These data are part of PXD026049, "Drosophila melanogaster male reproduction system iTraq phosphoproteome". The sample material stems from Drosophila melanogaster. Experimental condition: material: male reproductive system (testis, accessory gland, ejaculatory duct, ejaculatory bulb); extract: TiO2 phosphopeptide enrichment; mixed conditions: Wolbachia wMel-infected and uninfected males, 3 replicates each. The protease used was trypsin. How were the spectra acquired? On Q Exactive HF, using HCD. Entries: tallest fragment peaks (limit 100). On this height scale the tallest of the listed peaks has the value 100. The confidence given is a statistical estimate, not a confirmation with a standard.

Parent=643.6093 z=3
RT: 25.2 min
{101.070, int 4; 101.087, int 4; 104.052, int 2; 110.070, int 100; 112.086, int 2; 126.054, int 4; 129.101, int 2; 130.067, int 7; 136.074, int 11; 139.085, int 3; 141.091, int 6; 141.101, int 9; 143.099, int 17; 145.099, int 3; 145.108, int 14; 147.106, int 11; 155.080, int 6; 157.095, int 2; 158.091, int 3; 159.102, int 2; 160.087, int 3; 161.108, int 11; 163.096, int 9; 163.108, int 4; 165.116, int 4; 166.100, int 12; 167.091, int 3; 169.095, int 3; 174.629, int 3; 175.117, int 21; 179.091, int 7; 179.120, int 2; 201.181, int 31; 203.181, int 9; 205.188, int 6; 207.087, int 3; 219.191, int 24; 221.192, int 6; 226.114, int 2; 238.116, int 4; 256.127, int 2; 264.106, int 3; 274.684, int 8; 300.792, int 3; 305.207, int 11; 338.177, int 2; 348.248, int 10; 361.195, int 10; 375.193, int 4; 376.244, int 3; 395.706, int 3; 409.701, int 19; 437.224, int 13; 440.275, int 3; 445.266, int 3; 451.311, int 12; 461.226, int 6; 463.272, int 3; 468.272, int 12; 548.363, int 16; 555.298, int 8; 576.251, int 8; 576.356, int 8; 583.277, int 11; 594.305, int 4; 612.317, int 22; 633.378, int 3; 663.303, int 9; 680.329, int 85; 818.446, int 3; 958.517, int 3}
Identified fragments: 104.052 -> imm M | 110.070 -> imm H | 112.086 -> imm R-NH3 | 136.074 -> imm Y | 155.080 -> internal PG | 158.091 -> y1-NH3+ | 175.117 -> y1+ | 238.116 -> internal PGT-H2O | 256.127 -> internal PGT | 305.207 -> cleaved tag | 338.177 -> y2+ | 375.193 -> b4++ | 409.701 -> b5-H3PO4++ | 440.275 -> a1+ | 468.272 -> b1+ | 555.298 -> b2+ | 576.251 -> b8-H3PO4++ | 583.277 -> y5+ | 594.305 -> b3-H2O+ | 612.317 -> b3+ | 663.303 -> y6-NH3+ | 680.329 -> y6+
Sequence: [iTRAQ8plex]-YSGHS[Phospho]MSDPGTSYR
Conf.: leaning, 80%
Close rivals: [iTRAQ8plex]-YSGHSMS[Phospho]DPGTSYR [doubtful, 20%]
Measured neutral mass: 1927.806 Da